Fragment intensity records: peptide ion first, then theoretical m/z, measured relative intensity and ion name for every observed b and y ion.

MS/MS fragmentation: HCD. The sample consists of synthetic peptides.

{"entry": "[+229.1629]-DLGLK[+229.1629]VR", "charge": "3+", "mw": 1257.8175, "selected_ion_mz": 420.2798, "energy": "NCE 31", "peak_list": [[175.119,52,"y1"],[274.187,3,"y2"],[316.226,1,"y3++"],[345.197,40,"b1"],[372.768,3,"y4++"],[401.279,6,"y5++"],[457.821,82,"y6++"],[493.326,100,"b5++"],[515.303,34,"b3"],[542.860,45,"b6++"],[628.387,5,"b4"],[801.551,1,"y5"]]}

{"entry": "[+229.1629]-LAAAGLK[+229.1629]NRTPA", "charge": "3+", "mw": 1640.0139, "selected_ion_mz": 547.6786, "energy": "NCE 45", "peak_list": [[187.108,100,"y2"],[288.155,10,"y3"],[343.254,77,"b1"],[414.291,64,"b2"],[444.257,6,"y4"],[458.282,3,"y6++"],[485.328,72,"b3"],[542.368,36,"b7++"],[556.366,33,"b4"],[558.299,9,"y5"],[578.854,10,"y9++"],[599.390,26,"b8++"],[613.387,68,"b5"],[614.372,29,"y10++"],[649.891,21,"y11++"],[726.471,12,"b6"],[915.557,4,"y6"],[1028.641,3,"y7"],[1085.663,7,"y8"],[1156.700,8,"y9"],[1227.737,5,"y10"],[1298.774,5,"y11"]]}

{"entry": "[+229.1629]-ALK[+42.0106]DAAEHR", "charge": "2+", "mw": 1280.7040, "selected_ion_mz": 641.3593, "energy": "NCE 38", "peak_list": [[175.119,100,"y1"],[301.207,23,"b1"],[312.178,69,"y2"],[350.216,5,"b4++"],[414.291,13,"b2"],[441.220,5,"y3"],[512.258,4,"y4"],[554.303,5,"b8++"],[583.295,53,"y5"],[584.397,10,"b3"],[698.322,8,"y6"],[699.424,51,"b4"],[770.461,11,"b5"],[841.498,27,"b6"],[868.427,9,"y7"],[970.541,35,"b7"],[981.511,11,"y8"],[1107.600,10,"b8"]]}

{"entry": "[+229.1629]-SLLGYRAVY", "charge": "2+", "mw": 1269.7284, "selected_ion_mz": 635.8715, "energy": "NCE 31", "peak_list": [[182.081,19,"y1"],[281.150,10,"y2"],[317.202,26,"b1"],[430.286,34,"b2"],[460.282,90,"b6++"],[495.800,45,"b7++"],[508.288,5,"y4"],[543.370,46,"b3"],[545.335,100,"b8++"],[600.392,48,"b4"],[671.351,4,"y5"],[728.373,39,"y6"],[763.455,29,"b5"],[841.457,45,"y7"],[954.541,45,"y8"]]}

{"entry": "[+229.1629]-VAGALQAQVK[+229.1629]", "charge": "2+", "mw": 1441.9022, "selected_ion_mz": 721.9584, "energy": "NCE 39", "peak_list": [[329.239,73,"b1"],[376.276,100,"y1"],[400.276,31,"b2"],[457.297,43,"b3"],[475.344,46,"y2"],[528.334,78,"b4"],[603.403,46,"y3"],[641.418,37,"b5"],[674.440,49,"y4"],[769.477,46,"b6"],[802.498,27,"y5"],[840.514,39,"b7"],[915.582,17,"y6"],[968.573,42,"b8"],[1043.641,31,"y8"],[1114.678,47,"y9"]]}

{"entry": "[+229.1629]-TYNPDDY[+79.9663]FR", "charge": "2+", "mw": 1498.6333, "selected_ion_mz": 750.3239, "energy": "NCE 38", "peak_list": [[175.119,84,"y1"],[322.187,9,"y2"],[331.218,66,"b1"],[494.281,52,"b2"],[565.217,91,"y3"],[608.324,100,"b3"],[680.244,94,"y4"],[705.377,7,"b4"],[795.271,5,"y5"],[820.404,47,"b5"],[892.324,71,"y6"],[935.431,72,"b6"],[1006.367,24,"y7"],[1169.430,21,"y8"],[1178.460,9,"b7"],[1325.529,22,"b8"]]}

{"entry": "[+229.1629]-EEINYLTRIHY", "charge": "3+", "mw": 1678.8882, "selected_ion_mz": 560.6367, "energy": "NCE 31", "peak_list": [[182.081,15,"y1"],[319.140,15,"y2"],[345.190,2,"y5++"],[359.213,7,"b1"],[401.732,5,"y6++"],[432.224,3,"y3"],[483.264,7,"y7++"],[488.255,67,"b2"],[540.285,2,"y8++"],[588.325,8,"y4"],[601.339,48,"b3"],[624.843,80,"b8++"],[681.385,63,"b9++"],[689.373,81,"y5"],[715.382,100,"b4"],[749.914,48,"b10++"],[802.457,56,"y6"],[878.446,38,"b5"],[965.520,25,"y7"],[991.530,4,"b6"],[1079.563,11,"y8"]]}

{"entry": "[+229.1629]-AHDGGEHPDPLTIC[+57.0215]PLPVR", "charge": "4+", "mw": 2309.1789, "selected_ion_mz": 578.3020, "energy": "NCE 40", "peak_list": [[175.119,36,"y1"],[186.124,1,"y3++"],[219.637,2,"b2++"],[274.187,1,"y2"],[277.150,2,"b3++"],[291.192,2,"y5++"],[301.207,9,"b1"],[305.661,1,"b4++"],[371.240,32,"y3"],[382.511,17,"b9+++"],[398.693,4,"b6++"],[414.862,2,"b10+++"],[438.266,5,"b2"],[467.222,34,"b7++"],[484.324,7,"y4"],[515.749,3,"b8++"],[553.293,20,"b3"],[573.262,100,"b9++"],[581.377,89,"y5"],[610.315,1,"b4"],[621.789,9,"b10++"],[667.336,5,"b5"],[678.331,13,"b11++"],[728.855,3,"b12++"],[741.408,21,"y6"],[796.379,33,"b6"],[854.492,5,"y7"],[933.438,27,"b7"],[955.539,2,"y8"],[1145.517,7,"b9"]]}

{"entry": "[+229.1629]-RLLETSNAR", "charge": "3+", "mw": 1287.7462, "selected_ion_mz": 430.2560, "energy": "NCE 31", "peak_list": [[175.119,100,"y1"],[193.639,21,"b1++"],[246.156,9,"y2"],[250.181,5,"b2++"],[274.643,5,"y5++"],[306.723,7,"b3++"],[360.199,11,"y3"],[371.245,33,"b4++"],[386.271,20,"b1"],[421.768,11,"b5++"],[447.231,47,"y4"],[465.285,18,"b6++"],[522.306,97,"b7++"],[548.279,76,"y5"],[557.825,43,"b8++"],[677.321,33,"y6"],[790.405,14,"y7"],[903.489,10,"y8"],[929.562,4,"b6"],[1043.605,6,"b7"]]}

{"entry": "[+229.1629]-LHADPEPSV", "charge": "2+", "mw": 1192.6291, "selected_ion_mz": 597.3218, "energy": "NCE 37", "peak_list": [[118.086,1,"y1"],[205.118,27,"y2"],[302.171,100,"y3"],[333.692,81,"b4++"],[343.254,20,"b1"],[382.219,12,"b5++"],[446.740,15,"b6++"],[480.313,25,"b2"],[495.266,3,"b7++"],[528.266,1,"y5"],[551.350,17,"b3"],[666.377,91,"b4"],[763.430,4,"b5"],[892.473,29,"b6"]]}

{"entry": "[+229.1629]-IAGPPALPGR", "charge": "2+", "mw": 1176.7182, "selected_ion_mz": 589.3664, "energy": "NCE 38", "peak_list": [[175.119,48,"y1"],[232.140,3,"y2"],[305.687,1,"y6++"],[329.193,56,"y3"],[343.254,100,"b1"],[354.214,4,"y7++"],[414.291,58,"b2"],[442.277,8,"y4"],[471.313,60,"b3"],[513.314,3,"y5"],[568.366,10,"b4"],[610.367,9,"y6"],[665.418,1,"b5"],[707.420,22,"y7"],[736.456,44,"b6"],[764.441,32,"y8"],[835.478,63,"y9"],[849.540,28,"b7"],[1003.614,6,"b9"]]}